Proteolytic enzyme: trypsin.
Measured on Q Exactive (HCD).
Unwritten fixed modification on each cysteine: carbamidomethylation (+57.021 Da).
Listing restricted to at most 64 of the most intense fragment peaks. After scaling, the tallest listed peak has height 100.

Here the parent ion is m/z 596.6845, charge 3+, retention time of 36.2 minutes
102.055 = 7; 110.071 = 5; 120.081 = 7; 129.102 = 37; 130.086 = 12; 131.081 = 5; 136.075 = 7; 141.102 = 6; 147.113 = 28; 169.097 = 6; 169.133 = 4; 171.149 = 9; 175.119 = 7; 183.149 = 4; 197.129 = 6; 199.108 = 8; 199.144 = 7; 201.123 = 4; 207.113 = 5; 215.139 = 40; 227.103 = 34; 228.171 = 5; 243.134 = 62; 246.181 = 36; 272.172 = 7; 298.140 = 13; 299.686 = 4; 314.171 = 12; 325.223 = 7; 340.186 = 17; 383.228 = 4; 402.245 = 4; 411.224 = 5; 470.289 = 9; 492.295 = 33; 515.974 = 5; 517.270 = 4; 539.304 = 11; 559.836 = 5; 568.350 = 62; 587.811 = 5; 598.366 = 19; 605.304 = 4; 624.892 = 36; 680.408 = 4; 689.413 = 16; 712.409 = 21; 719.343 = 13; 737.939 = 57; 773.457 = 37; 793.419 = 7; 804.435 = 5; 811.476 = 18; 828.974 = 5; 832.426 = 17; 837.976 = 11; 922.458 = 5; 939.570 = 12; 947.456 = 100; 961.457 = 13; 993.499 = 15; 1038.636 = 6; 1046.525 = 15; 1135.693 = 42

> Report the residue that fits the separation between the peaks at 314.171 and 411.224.
The peaks are 97.053 apart, matching proline (P) with residue mass 97.053.

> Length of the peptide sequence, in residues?
The peptide is 16 residues long.

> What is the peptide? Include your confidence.
1. LEAPELPVKVNPTKPR: 0.99

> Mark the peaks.
243.134 b2; 568.350 y10^2; 737.939 y13^2; 1135.693 y10; 215.139 a2; 773.457 y14^2; 624.892 y11^2; 227.103 internal-PE; 492.295 y13^3; 712.409 y6; 598.366 y5; 811.476 y7; 340.186 internal-PEL; 689.413 y12^2; 298.140 internal-EAP; 314.171 b3; 939.570 y8; 837.976 y15^2; 470.289 y8^2; 199.108 internal-PT; 272.172 y2; 175.119 y1; 325.223 internal-PVK; 102.055 immonium E; 169.097 internal-AP; 197.129 internal-PV; 1038.636 y9; 141.102 internal-AP-CO; 559.836 y10-NH3^2; 411.224 b4; 828.974 y15-H2O^2; 515.974 y14^3; 228.171 internal-VK; 680.408 y12-H2O^2; 169.133 internal-PV-CO; 383.228 a4; 299.686 y5^2
Probable co-eluting peptide: DRFSVNLDVK, charge 2, m/z 596.82; its peaks: 147.113 y1; 246.181 y2; 605.304 b5; 719.343 b6; 832.426 b7; 947.456 b8; 1046.525 b9